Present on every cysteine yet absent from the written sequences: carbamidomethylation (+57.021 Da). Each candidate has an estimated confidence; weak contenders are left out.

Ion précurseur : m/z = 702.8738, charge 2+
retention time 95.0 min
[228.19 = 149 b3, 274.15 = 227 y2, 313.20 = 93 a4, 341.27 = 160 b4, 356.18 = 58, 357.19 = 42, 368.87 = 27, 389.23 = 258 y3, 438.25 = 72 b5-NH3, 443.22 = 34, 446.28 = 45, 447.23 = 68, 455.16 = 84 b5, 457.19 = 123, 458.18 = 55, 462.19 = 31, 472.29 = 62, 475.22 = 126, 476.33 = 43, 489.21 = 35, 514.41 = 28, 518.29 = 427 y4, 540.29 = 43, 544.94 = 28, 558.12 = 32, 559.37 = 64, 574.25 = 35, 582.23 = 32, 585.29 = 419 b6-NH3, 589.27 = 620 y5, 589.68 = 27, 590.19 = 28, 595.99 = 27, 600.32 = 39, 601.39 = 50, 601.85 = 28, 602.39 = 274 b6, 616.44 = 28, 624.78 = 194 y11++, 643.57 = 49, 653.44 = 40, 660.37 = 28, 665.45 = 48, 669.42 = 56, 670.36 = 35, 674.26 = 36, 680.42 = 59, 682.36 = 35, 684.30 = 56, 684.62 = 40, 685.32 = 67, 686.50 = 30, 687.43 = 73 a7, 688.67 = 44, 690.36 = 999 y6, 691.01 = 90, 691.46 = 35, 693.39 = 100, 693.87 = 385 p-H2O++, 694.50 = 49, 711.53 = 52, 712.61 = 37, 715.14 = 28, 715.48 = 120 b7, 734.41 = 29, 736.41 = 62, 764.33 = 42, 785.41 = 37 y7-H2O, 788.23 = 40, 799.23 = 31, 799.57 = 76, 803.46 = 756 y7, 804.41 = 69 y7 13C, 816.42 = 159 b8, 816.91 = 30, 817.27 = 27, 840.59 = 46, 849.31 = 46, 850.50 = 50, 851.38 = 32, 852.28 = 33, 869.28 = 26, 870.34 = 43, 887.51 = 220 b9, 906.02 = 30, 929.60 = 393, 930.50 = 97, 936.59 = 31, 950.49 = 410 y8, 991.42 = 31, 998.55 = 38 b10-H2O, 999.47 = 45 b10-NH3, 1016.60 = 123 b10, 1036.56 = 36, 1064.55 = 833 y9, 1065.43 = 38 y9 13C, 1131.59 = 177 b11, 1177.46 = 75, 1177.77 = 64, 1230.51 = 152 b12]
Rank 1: GVAINFLTAEDVR
Match probability: 0.99
Competing matches: n/a
Share of listed intensity explained: 68%; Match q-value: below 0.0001; Residues the ladder does not order: G1-V2

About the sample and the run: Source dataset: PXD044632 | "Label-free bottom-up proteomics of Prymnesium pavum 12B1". organism=Prymnesium parvum. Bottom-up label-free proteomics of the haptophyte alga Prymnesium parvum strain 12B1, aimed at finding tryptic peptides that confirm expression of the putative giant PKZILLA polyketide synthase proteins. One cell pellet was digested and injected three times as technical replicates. Proteolytic enzyme: trypsin. Acquisition details: instrument Orbitrap Fusion, fragmentation CID. The fragment scans are low resolution (about ±0.5 m/z).